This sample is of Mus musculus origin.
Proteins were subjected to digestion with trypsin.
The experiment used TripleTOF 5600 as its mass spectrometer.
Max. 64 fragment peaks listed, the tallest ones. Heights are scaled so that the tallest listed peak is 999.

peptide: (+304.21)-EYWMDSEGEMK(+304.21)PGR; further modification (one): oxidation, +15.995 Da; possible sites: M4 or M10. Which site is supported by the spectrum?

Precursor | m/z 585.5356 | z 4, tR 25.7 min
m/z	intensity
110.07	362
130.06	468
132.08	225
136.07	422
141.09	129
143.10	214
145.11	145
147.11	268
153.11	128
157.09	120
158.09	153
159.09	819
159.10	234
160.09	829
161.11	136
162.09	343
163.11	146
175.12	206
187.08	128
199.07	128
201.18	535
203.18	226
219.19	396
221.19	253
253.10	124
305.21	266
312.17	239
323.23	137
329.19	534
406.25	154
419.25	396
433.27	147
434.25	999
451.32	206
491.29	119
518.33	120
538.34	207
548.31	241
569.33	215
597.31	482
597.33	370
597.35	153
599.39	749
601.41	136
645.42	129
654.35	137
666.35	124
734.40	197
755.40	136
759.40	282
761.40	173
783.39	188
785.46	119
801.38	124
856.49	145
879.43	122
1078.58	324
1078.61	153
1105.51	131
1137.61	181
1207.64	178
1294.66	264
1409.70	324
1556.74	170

Take y_8 at 1207.64, y_9 at 1294.66 and y_10 at 1409.70: this evidence fits M4 and not M10. The modification sits at M4, so the peptide is (+304.21)-EYWM(+15.99)DSEGEMK(+304.21)PGR.

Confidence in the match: very strong, 98%
Ions assigned:
Y immonium	136.07
y_1-NH3	158.09
W immonium	159.09
y_1	175.12
whole tag	305.21
y_3-NH3	312.17
y_3	329.19
b_1	434.25
a_2	569.33
b_2	597.33
a_3	755.40
b_3	783.39
y_7	1078.61
y_8	1207.64
y_9	1294.66
y_10	1409.70
y_11	1556.74